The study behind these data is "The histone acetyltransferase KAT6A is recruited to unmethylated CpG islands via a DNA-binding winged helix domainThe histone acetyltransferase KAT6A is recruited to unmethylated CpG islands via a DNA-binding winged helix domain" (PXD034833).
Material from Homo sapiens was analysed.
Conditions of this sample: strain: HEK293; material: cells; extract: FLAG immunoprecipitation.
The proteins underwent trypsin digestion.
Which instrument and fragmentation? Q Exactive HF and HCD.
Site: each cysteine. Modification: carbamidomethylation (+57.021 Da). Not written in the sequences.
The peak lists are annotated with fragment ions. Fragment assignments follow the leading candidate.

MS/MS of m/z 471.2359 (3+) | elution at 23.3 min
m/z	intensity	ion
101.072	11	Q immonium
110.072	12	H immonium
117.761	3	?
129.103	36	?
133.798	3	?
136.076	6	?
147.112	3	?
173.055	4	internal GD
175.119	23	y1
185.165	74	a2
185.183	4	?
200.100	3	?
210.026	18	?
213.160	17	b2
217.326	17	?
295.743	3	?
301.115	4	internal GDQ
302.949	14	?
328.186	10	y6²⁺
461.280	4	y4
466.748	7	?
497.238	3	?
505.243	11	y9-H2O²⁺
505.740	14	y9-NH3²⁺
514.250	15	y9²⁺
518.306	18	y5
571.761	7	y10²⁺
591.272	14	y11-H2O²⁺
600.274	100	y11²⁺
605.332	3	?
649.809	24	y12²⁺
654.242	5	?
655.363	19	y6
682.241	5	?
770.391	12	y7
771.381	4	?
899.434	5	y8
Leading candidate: LVGDQEDHGSAKR
Reliability: 0.99
Elemental formula: C57H94N20O22
Bond coverage: 10 of 12
Species: Homo sapiens
Measured neutral mass: 1410.686 Da
Order not shown by the fragments: S10-K12